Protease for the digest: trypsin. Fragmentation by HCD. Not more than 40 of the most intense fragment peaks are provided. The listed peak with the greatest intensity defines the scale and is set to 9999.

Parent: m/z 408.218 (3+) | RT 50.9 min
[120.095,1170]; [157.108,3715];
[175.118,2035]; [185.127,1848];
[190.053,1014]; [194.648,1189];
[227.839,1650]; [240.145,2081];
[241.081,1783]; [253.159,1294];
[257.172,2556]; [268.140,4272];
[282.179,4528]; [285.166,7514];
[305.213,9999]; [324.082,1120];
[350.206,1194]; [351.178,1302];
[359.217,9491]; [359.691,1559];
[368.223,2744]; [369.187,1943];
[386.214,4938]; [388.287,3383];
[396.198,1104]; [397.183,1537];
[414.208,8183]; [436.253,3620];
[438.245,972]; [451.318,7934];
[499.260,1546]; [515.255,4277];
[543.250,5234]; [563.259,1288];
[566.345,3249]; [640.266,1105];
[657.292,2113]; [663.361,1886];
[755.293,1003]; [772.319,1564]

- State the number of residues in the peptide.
  Residues: 7.

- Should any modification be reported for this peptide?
  Yes, this peptide carries a TMTpro tag on K7.

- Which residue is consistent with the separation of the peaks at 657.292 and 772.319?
  Measured gap 115.027 versus residue mass 115.027: a match to aspartate (D).

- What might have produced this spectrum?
  RQEENDK[+304.2071]
Confidence: near certain, 99%

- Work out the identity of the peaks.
  305.213: intact tag
414.208: b3
451.318: y1
285.166: b2
543.250: b4
386.214: a3
515.255: a4
268.140: b2-NH3
566.345: y2
257.172: a2
657.292: b5
663.361: y3-NH3
772.319: b6
397.183: b3-NH3
640.266: b5-NH3
396.198: b3-H2O
755.293: b6-NH3

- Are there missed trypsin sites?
  1; cleavage was missed after R1.

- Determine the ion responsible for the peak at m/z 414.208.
  mz=414.208; ion=b3; description=the first 3 residues (RQE), charge 1+

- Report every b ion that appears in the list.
  b2, b3, b4, b5 and b6.

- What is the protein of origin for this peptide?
  Spectrin alpha chain, non-erythrocytic 1 (SPTAN1, Q13813), residues 2199 to 2205.